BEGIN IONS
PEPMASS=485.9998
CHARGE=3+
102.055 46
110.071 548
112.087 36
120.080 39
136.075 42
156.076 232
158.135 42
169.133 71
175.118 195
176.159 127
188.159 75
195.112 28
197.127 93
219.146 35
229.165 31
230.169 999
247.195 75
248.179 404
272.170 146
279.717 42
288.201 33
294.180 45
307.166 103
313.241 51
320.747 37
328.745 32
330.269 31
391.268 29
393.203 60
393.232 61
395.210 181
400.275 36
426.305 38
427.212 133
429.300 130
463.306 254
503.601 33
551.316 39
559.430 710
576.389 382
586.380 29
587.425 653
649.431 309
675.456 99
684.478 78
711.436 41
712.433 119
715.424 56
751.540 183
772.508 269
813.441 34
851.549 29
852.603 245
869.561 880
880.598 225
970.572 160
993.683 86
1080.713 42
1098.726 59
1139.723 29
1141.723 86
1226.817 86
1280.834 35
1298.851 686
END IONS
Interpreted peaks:
- 230.169: whole tag
- 294.180: internal PPV
- 391.268: b3^2
- 463.306: y2
- 559.430: a1
- 576.389: y3
- 587.425: b1
- 675.456: y4
- 684.478: b2
- 772.508: y5
- 851.549: y6-H2O
- 852.603: a4
- 869.561: y6
- 880.598: b4
- 993.683: b5
- 1080.713: b6
Plausible peptides:
- [+229.1629]-K[+229.1629]PPVLSK[+229.1629]	high, 99%
Mods: a TMT 6/10/11-plex tag on the N-terminus, a TMT 6/10/11-plex tag on K1 and a TMT 6/10/11-plex tag on K7 | Calculated monoisotopic mass: 1454.9793 Da | Intensity explained: 49% | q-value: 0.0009 | Source protein: Acyl-coenzyme A oxidase (NEMVEDRAFT_v1g237514, A7STV6) | Protein's organism: Nematostella vectensis

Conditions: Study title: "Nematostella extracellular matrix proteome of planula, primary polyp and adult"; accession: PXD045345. Sample source (organism): Nematostella vectensis. Digestion of the proteins employed trypsin. Spectra were acquired on Q Exactive.